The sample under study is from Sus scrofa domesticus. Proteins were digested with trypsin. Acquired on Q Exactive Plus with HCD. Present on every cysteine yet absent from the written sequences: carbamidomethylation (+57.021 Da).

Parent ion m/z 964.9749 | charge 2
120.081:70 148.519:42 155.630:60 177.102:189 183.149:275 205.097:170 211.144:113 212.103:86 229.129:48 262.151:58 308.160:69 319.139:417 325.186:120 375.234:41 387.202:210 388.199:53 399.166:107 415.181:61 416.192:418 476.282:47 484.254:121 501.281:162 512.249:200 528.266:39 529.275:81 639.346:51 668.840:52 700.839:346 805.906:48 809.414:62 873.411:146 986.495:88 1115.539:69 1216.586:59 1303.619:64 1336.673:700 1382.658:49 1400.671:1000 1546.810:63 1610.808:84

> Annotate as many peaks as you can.
y2 262.151, y3 375.234, y4 476.282, y5 639.346, y7 873.411, y8 986.495, y9 1115.539, y10 1216.586, y11 1303.619, y12 1400.671, y12(2+) 700.839, y14 1610.808, y14(2+) 805.906, b2 205.097, b3 319.139, b4 416.192, b5 529.275, y7-CH4SO 809.414, y12-CH4SO 1336.673, y12-H2O 1382.658, y12-CH4SO(2+) 668.840, y14-CH4SO 1546.810, b4-NH3 399.166, b5-NH3 512.249, a2 177.102, a4 388.199, a5 501.281, internal-PL-CO 183.149, internal-PL 211.144, internal-NP 212.103, internal-NPL 325.186, internal-PSTE 415.181, internal-PSTEI 528.266, F immonium 120.081

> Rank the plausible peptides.
GFNPLPSTEISM[Oxidation]YTLSR
Certainty: 99%

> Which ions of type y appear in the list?
y2, y3, y4, y5, y7, y8, y9, y10, y11, y12 and y14.

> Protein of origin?
Voltage-dependent calcium channel gamma-2 subunit (CACNG2, A0A4X1U4N8), residues 259 to 275 (not unique: other genes encoding it, 1).

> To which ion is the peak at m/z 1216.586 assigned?
m/z 1216.586, ion y10, the last 10 residues (TEISMYTLSR), charge 1+.